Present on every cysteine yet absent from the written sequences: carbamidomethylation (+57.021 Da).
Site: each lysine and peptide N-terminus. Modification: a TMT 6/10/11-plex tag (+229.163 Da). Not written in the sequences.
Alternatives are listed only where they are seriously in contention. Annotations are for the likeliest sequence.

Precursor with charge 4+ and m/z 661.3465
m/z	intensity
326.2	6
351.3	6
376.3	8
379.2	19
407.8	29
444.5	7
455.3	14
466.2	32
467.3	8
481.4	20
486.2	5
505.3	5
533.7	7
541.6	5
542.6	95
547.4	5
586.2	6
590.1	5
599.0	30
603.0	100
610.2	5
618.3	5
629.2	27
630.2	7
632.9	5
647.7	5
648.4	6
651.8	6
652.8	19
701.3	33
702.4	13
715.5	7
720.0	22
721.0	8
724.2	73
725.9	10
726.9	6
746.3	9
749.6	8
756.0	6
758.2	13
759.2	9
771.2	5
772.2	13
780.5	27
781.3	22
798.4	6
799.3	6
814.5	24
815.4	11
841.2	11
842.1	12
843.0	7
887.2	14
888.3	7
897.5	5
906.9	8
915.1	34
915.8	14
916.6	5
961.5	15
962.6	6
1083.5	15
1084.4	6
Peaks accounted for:
| m/z | ion |
|---|---|
| 379.2 | y3 +FGR |
| 466.2 | y4 +S |
| 629.2 | y5 +Y |
| 758.2 | y6 +E |
| 887.2 | y7 +E |
| 1083.5 | y9 +PV |
| 542.6 | y9²⁺ |
| 599.0 | y10²⁺ +I |
| 720.0 | y12²⁺ +LE |
| 841.2 | y14²⁺ +NE |
| 915.1 | y15²⁺ +F |
| 701.3 | b5 |
| 814.5 | b6 +L |
| 407.8 | b6²⁺ |
| 961.5 | b7 +F |
| 481.4 | b7²⁺ |
| 603.0 | b9²⁺ +NE |
| 724.2 | b11²⁺ +LE |
| 780.5 | b12²⁺ +I |
| 455.3 | b3-H2O |
| 467.3 | y4 13C |
| 630.2 | y5 13C |
| 702.4 | b5 13C |
| 815.4 | b6 13C |
| 888.3 | y7 13C |
| 962.6 | b7 13C |
| 1084.4 | y9 13C |
Best match: SGVEVLFNELEIPVEEYSFGR (99%)
Mods: only the fixed ones | Precursor mass error: +3.4 ppm | Matched intensity: 71% | Bond coverage: 11 of 20 | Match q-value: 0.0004 | Organism: Homo sapiens | Precursor neutral mass: 2641.357 Da

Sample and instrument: Sample species: Homo sapiens. Experimental condition: material: cells (streptavidin-enriched proximity-labeled proteins); genotype: doxycycline-inducible AT1R-APEX overexpression; extract: biotin-streptavidin enrichment; method: TMT multiplexed labeling, Orbitrap. The sample was digested using trypsin. The technique used to fragment the peptides was CID. Fragment masses are of low resolution, good to about 0.5 m/z.